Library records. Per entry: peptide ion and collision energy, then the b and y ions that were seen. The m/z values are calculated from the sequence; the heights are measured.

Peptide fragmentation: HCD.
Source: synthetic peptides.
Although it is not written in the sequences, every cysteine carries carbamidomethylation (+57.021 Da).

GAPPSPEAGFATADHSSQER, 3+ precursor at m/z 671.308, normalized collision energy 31
m/z 129.0659 (I 1667) (b2),
m/z 175.1190 (I 5834) (y1),
m/z 226.1186 (I 2500) (b3),
m/z 372.1752 (I 2917) (y6++),
m/z 429.6887 (I 1250) (y7++),
m/z 465.2072 (I 1250) (y8++),
m/z 515.7311 (I 1667) (y9++),
m/z 519.2521 (I 2083) (y4),
m/z 551.2496 (I 833) (y10++),
m/z 606.2842 (I 4582) (y5),
m/z 624.7838 (I 833) (y11++),
m/z 636.2988 (I 2083) (b7),
m/z 688.8131 (I 2917) (y13++),
m/z 743.3431 (I 4165) (y6),
m/z 753.3344 (I 1250) (y14++),
m/z 801.8608 (I 9999) (y15++),
m/z 845.3768 (I 3751) (y16++),
m/z 858.3701 (I 2083) (y7),
m/z 893.9032 (I 4165) (y17++),
m/z 929.4072 (I 1667) (y8),
m/z 942.4296 (I 2083) (y18++),
m/z 1030.4548 (I 1667) (y9),
m/z 1101.4919 (I 2083) (y10),
m/z 1248.5603 (I 833) (y11),
m/z 1305.5818 (I 833) (y12)

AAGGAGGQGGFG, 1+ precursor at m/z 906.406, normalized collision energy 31
m/z 223.1077 (I 2700) (y2),
m/z 257.1244 (I 9999) (b4),
m/z 328.1616 (I 8700) (b5),
m/z 337.1506 (I 5297) (y4),
m/z 385.1830 (I 7201) (b6),
m/z 442.2045 (I 6098) (b7),
m/z 465.2092 (I 8100) (y5),
m/z 522.2307 (I 4699) (y6),
m/z 570.2631 (I 8798) (b8),
m/z 579.2521 (I 8500) (y7),
m/z 627.2845 (I 7099) (b9),
m/z 650.2892 (I 5097) (y8),
m/z 684.3060 (I 7499) (b10),
m/z 707.3107 (I 3200) (y9),
m/z 764.3322 (I 5800) (y10),
m/z 831.3744 (I 7402) (b11)

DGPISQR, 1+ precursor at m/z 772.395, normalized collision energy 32
m/z 175.1190 (I 1300) (y1),
m/z 270.1085 (I 700) (b3),
m/z 303.1775 (I 200) (y2),
m/z 390.2096 (I 200) (y3),
m/z 657.3679 (I 9999) (y6)